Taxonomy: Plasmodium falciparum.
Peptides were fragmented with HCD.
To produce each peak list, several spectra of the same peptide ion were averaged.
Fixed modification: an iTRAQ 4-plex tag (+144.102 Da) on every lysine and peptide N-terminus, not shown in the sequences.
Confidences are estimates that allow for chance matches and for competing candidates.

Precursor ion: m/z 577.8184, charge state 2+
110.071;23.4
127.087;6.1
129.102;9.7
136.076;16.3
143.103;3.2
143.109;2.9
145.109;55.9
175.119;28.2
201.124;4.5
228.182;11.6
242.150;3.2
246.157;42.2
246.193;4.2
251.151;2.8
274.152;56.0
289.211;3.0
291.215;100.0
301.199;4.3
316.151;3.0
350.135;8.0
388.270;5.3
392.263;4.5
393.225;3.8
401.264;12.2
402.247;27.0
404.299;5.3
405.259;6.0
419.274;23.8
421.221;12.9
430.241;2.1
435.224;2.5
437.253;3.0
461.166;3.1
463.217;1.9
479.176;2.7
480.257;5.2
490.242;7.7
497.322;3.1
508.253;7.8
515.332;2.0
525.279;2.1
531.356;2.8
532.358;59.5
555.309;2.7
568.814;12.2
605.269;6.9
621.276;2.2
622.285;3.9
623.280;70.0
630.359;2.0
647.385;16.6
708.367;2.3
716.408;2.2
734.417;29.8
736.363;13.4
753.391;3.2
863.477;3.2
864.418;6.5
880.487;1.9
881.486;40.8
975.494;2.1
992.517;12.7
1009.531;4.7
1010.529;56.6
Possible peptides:
- EFSDLQK: 99%
Formula: C46[13C]6H83N11[15N]2O16
Calculated monoisotopic mass: 1153.6223 Da
Matched intensity: 72%
Backbone bonds with an ion: 6 of 6
Order taken from the database: none
Identified fragments: {"whole tag": 145.109, "int(LQ)": 242.150, "a1": 246.157, "b1": 274.152, "y1": 291.215, "int(SDL)": 316.151, "int(FSD)": 350.135, "a2": 393.225, "y2-H2O": 401.264, "y2-NH3": 402.247, "y2": 419.274, "b2": 421.221, "int(FSDL)": 463.217, "a3": 480.257, "b3-H2O": 490.242, "b3": 508.253, "y3-NH3": 515.332, "y3": 532.358, "p-H2O++": 568.814, "b4-H2O": 605.269, "b4": 623.280, "y4-NH3": 630.359, "y4": 647.385, "a5": 708.367, "y5-H2O": 716.408, "y5": 734.417, "b5": 736.363, "y6-H2O": 863.477, "b6": 864.418, "y6": 881.486}